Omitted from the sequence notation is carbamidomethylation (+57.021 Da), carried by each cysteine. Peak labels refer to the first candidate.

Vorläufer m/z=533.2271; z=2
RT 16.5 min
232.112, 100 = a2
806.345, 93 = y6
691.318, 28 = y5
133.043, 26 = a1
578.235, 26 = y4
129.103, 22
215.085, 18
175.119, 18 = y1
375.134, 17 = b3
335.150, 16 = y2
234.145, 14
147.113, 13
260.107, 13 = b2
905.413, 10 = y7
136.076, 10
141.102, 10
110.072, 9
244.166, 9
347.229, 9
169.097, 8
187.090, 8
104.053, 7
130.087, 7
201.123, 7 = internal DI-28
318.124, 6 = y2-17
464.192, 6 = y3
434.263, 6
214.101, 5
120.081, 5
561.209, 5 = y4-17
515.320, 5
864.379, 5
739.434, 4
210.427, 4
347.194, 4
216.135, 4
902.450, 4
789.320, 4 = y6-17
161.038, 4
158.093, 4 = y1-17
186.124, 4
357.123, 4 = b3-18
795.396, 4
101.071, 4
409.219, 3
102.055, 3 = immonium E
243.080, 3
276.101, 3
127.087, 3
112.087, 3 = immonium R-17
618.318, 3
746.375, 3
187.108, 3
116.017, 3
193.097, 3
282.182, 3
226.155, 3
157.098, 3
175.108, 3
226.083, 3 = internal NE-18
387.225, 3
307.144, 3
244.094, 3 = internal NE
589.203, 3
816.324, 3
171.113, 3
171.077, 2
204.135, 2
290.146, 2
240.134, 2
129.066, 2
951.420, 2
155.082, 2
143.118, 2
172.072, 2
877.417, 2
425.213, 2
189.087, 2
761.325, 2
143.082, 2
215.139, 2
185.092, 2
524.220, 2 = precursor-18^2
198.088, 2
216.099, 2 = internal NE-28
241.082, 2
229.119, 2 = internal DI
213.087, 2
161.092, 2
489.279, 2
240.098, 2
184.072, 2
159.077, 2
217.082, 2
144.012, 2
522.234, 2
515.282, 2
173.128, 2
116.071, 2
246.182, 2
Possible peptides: {"CVDINECR": 0.99}
Mods: only the fixed ones; Chemical formula: C40H68N14O16S2; Error: +1.6 ppm; Intensity explained: 56%; Cleavages seen: 7 of 7

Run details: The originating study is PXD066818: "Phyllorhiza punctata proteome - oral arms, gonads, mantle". The sample: organism: Phyllorhiza punctata; material: mantle; setting: aquarium-maintained adults. The protease here was trypsin. Instrument | Q Exactive HF.